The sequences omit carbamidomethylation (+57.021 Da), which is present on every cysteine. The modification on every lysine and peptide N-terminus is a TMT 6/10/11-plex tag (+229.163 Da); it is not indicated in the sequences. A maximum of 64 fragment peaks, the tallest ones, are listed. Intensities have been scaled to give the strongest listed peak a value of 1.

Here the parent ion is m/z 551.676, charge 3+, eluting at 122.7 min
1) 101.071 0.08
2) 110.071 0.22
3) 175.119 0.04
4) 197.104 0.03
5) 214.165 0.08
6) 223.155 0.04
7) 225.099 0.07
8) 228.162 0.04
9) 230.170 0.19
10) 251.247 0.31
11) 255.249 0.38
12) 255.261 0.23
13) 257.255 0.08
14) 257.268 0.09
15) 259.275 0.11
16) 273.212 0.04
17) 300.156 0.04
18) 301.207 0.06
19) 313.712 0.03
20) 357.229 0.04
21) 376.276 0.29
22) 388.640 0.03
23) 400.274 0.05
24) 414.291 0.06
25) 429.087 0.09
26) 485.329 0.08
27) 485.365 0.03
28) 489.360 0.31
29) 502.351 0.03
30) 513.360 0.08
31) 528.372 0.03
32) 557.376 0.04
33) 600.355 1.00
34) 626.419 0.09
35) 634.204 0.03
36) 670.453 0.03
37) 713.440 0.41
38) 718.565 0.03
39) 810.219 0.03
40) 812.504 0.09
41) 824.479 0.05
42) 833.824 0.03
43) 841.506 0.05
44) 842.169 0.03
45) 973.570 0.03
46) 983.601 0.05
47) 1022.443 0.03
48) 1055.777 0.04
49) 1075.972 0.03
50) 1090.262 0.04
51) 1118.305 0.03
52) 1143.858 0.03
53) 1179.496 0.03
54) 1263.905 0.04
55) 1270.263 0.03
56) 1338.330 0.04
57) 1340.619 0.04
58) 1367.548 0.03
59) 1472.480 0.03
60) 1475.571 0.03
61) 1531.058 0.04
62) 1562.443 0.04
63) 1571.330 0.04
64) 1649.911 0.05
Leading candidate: ALADLVQSHLK
Certainty: confident, 99%
Mods: only the fixed ones | Calculated mass: 1652.0027 Da | Bond coverage: 10 of 10 | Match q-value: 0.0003 | From protein: Ferrochelatase (A0A3Q2D524) | Location: 358-368 | Taxon: Cyprinodon variegatus
Fragment ions: y1 (376.28); y2 (489.36); y3 (626.42); y3^2 (313.71); y4^2 (357.23); y5 (841.51); b1 (301.21); b2 (414.29); b3 (485.33); b4 (600.36); b5 (713.44); b6 (812.50); y5-NH3 (824.48); a1 (273.21); int. SH-CO (197.10); int. SH (225.10); int. LAD (300.16); Q immonium (101.07); H immonium (110.07); intact tag (230.17)

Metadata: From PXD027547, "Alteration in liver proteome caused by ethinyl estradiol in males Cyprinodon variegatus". Organism: Cyprinodon variegatus. Liver proteins extracted in urea/thiourea/CHAPS by sonication, acetone precipitated, trypsin digested, TMT10-plex labelled, pooled, high-pH reversed-phase fractionated into 8 fractions; nanoLC (EASY-nLC) ESI-MS/MS on LTQ Orbitrap Elite. Sample conditions: run type: fraction series; material: liver; sex: male; TMT mix: 5 ethinyl estradiol 100 ng/L pools and 5 solvent control (DMSO) pools; time: 7 days exposure. Enzyme used for proteolysis: trypsin. The instrument used was LTQ Orbitrap Elite.